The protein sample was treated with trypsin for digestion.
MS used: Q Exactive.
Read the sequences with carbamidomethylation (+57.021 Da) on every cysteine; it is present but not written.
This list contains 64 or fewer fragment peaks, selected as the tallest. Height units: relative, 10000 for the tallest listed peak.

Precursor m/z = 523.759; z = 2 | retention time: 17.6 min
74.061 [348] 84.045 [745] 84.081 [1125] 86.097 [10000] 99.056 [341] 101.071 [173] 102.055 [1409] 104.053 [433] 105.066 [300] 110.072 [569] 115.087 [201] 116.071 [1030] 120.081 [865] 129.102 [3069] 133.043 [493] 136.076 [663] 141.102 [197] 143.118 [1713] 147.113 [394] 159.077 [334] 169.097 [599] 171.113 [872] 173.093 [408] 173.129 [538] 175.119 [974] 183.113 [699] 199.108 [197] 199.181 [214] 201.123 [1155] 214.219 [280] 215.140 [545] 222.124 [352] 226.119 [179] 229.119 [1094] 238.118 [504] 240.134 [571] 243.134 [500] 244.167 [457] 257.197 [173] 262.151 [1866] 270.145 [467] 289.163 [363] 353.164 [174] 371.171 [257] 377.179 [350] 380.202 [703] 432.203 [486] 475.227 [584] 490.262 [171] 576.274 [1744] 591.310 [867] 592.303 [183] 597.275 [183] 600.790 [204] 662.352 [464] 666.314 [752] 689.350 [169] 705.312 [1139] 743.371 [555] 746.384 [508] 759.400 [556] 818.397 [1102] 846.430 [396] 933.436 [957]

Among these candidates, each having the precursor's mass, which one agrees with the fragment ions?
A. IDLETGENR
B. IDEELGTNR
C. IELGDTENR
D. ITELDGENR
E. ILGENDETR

Select A (IDLETGENR).

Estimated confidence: 99%
Marked peaks: 86.097 imm L/I | 576.274 y5 | 102.055 imm E | 201.123 a2 | 705.312 y6 | 818.397 y7 | 229.119 b2 | 175.119 y1 | 933.436 y8 | 84.045 imm E-18 | 475.227 y4 | 238.118 y4(2+) | 289.163 y2 | 74.061 imm T | 353.164 y6(2+)